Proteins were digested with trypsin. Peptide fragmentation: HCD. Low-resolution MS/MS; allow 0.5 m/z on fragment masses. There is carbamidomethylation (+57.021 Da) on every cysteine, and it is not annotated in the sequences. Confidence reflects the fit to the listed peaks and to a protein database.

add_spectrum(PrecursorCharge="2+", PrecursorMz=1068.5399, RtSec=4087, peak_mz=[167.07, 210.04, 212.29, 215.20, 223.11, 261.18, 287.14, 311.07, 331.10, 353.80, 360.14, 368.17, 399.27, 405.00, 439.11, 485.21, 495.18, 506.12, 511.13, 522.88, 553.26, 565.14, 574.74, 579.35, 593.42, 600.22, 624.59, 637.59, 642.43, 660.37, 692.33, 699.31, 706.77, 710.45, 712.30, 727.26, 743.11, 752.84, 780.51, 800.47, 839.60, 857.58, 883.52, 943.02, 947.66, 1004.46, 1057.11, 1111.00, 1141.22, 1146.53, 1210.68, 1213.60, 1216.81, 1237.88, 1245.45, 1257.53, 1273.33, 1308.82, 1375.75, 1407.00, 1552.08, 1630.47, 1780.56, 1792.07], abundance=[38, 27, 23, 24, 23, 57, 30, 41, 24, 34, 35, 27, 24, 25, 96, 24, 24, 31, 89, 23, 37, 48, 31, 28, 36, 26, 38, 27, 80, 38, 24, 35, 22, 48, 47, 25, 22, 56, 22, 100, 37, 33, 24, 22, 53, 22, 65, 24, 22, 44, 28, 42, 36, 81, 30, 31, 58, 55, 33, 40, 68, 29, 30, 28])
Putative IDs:
1) YPVPGAAAATAVPAASYGTTGSR, probability 90%
PTMs: none
Elemental formula: C94H146N26O31
Explained intensity: 14%
Cleavages seen: 5 of 22
Protein match: Phage holin family protein (DR_0863, Q9RW06)
Protein positions: 157-179
Taxon: Deinococcus radiodurans
Measured neutral mass: 2135.065 Da
Residues the ladder does not order: Y1-P2, P4-A6, A9-A15, S16-R23
Assignments:
- b2, 261.18
- b3, 360.14
- b8, 727.26
- b9-H2O, 780.51
- y13 or b14, 1237.88
- b15, 1308.82
- y17, 1552.08